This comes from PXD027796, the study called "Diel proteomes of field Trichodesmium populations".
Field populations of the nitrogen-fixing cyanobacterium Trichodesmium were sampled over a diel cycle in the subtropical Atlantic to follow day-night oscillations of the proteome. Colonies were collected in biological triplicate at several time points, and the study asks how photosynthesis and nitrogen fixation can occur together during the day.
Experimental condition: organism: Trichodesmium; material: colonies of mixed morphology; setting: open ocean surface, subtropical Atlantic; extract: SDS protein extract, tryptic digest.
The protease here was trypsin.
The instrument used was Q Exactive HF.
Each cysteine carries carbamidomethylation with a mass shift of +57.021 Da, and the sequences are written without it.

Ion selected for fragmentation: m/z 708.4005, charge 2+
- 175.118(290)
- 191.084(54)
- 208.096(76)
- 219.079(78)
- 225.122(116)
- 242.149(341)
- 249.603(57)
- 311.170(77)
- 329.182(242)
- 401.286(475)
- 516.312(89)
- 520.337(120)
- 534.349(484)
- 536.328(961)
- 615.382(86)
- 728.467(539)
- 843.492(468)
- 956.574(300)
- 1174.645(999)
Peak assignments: y(1) 175.12 | internal-SM-CO 191.08 | internal-SM 219.08 | b(2)-NH3 225.12 | b(2) 242.15 | b(3)-H2O 311.17 | b(3) 329.18 | y(3) 401.29 | y(4) 516.31 | y(5) 615.38 | y(6) 728.47 | y(7) 843.49 | y(8) 956.57 | y(10) 1174.65
Best hit: IQSMLDIVDLIR
ID confidence: 99%
Modified residues: none
Chemical formula: C62H110N16O19S
Error: +0.7 ppm
Intensity explained: 71%
Cleavages seen: 9 of 11
Stretches of unproven order: I1-Q2